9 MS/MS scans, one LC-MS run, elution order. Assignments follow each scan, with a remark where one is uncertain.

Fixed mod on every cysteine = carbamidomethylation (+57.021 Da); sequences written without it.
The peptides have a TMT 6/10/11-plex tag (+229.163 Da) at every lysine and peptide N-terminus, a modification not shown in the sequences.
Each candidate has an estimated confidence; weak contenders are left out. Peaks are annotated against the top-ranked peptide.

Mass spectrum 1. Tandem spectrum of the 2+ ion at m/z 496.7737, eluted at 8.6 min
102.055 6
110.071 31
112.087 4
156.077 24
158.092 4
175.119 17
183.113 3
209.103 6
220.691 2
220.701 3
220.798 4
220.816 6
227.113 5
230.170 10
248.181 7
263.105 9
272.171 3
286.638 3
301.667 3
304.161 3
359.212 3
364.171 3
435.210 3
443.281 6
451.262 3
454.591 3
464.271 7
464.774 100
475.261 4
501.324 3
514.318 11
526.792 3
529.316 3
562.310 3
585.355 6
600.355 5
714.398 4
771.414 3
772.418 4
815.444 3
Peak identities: 175.119 = y1 +R | 359.212 = b1 +E | 529.316 = b3 +AV | 600.355 = b4 +A | 158.092 = y1-NH3 | 501.324 = a3 | 464.774 = precursor-CH4SO++ | 102.055 = immonium E | 112.087 = immonium R-NH3 | 230.170 = cleaved tag
Best hit: EAVAM(+15.99)AR [65%]

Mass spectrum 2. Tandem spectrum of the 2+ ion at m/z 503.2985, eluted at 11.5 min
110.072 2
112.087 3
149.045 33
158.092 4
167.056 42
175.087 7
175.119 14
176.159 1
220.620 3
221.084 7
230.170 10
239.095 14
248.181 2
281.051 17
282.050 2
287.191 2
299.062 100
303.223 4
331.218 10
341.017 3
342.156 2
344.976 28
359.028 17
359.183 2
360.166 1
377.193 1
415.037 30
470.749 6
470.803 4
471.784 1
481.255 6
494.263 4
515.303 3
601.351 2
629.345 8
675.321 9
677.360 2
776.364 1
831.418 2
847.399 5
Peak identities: 175.119 = y1 +R | 677.360 = y7 | 158.092 = y1-NH3 | 112.087 = immonium R-NH3 | 230.170 = cleaved tag
Best hit: VGTGTSVR [65%]

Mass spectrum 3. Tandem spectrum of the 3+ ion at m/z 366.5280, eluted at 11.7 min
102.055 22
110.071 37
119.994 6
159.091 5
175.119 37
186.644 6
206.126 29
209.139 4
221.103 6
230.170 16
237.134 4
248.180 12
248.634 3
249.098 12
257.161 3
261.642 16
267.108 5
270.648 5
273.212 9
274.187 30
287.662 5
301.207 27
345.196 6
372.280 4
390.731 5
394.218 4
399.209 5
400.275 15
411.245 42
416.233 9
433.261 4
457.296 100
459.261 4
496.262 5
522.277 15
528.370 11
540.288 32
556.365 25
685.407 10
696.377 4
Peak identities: 175.119 = y1 +R | 399.209 = y3 +HS | 496.262 = y4 +P | 248.634 = y4++ | 416.233 = b2 +EG | 102.055 = immonium E | 110.071 = immonium H | 159.091 = immonium W | 230.170 = cleaved tag
Best hit: EGWPHSR [50%]
Likely co-fragmented peptide: AVGVEHVR (3+), giving 274.187 = y2 | 400.275 = b2 | 411.245 = y3 | 457.296 = b3 | 540.288 = y4 | 556.365 = b4 | 685.407 = b5 | 696.377 = y6

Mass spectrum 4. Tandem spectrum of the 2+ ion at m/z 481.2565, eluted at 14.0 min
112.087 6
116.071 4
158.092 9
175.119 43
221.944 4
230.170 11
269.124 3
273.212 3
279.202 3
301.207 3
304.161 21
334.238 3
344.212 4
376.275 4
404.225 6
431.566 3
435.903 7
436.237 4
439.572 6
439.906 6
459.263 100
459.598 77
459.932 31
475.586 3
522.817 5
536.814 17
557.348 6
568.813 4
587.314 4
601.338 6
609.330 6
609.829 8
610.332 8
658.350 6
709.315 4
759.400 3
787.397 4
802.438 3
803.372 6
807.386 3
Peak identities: 175.119 = y1 +R | 304.161 = y2 +E | 344.212 = b2 +GG | 587.314 = b4 +WG | 658.350 = b5 +A | 787.397 = b6 +E | 158.092 = y1-NH3 | 759.400 = a6 | 112.087 = immonium R-NH3 | 230.170 = cleaved tag
Best hit: GGWGAER [60%]

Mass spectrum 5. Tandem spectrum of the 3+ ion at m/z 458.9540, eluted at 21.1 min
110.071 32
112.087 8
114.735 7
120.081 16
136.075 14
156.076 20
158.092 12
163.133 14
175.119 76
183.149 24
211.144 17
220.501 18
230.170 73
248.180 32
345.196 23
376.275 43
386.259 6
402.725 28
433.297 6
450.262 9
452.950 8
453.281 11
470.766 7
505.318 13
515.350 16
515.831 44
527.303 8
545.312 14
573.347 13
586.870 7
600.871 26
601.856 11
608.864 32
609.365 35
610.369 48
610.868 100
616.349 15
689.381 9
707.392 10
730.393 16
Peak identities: 175.119 = y1 +R | 515.831 = y7++ | 345.196 = b1 +D | 545.312 = b3 +IS | 616.349 = b4 +A | 730.393 = b5 +N | 600.871 = b7++ +IK | 158.092 = y1-NH3 | 515.350 = y2-NH3 | 527.303 = b3-H2O | 452.950 = precursor-H2O+++ | 453.281 = precursor-NH3+++ | 112.087 = immonium R-NH3 | 230.170 = cleaved tag
Best hit: DISANIKR [75%]

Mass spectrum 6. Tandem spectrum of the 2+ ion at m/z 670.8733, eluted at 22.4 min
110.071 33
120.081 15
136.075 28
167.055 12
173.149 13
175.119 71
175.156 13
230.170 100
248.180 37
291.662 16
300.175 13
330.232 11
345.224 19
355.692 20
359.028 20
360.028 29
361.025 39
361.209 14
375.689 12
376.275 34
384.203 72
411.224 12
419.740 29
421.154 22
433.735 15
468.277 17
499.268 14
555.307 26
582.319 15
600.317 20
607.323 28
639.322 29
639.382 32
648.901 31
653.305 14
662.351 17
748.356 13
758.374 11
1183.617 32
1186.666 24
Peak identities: -
Best hit: unassigned

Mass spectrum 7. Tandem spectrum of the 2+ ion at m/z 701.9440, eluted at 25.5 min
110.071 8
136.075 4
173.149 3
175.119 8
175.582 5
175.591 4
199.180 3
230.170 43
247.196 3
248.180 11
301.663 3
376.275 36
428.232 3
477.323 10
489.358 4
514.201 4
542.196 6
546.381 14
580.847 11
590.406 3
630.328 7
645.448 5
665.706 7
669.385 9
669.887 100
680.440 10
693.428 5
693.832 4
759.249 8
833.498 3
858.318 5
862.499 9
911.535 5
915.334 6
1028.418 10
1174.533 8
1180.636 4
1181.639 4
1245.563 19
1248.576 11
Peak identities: -
Best hit: none found

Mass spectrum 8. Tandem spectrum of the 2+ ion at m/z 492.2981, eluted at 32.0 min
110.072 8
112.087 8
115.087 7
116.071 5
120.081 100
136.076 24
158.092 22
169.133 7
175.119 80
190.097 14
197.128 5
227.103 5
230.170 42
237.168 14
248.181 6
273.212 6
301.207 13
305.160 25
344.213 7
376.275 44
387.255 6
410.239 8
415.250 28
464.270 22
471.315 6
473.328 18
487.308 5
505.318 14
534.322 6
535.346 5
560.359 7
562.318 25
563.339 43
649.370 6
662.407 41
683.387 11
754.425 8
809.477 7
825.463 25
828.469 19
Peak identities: -
Best hit: none found

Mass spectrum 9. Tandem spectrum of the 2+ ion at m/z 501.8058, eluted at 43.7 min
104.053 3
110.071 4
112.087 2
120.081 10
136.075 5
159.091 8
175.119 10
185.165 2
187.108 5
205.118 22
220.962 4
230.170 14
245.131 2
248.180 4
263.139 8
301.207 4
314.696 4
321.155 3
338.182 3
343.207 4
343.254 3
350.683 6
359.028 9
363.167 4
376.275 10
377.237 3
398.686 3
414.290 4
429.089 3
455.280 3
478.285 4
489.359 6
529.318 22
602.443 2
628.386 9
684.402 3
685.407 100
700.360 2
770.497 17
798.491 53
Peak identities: 205.118 = y2 +VS | 301.207 = b1 +A | 414.290 = b2 +L | 529.318 = b3 +D | 628.386 = b4 +V | 685.407 = b5 +G | 798.491 = b6 +L | 187.108 = y2-H2O | 770.497 = a6 | 230.170 = cleaved tag
Best hit: ALDVGLVS [85%]
Mods: only the fixed ones | Share of listed intensity explained: 65% | Cleavages seen: 6 of 7

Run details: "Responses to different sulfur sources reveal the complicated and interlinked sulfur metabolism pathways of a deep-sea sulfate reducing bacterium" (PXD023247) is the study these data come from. Species sampled: Oceanidesulfovibrio marinus. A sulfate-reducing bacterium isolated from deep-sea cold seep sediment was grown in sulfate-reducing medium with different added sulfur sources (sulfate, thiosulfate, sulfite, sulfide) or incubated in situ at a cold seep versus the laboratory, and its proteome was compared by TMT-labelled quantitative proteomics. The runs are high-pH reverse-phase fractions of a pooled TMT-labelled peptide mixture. Cells lysed by sonication in 8 M urea; reduced, alkylated, trypsin digested; TMT labelled, pooled; high-pH reverse-phase fractionation; nanoLC-MS/MS on Q Exactive Plus, NSI positive mode, data-dependent acquisition. Sample details: run type: fraction series; strain: CS1; material: cells. Digestion enzyme: trypsin. Precursors were fragmented using HCD; instrument: Q Exactive Plus.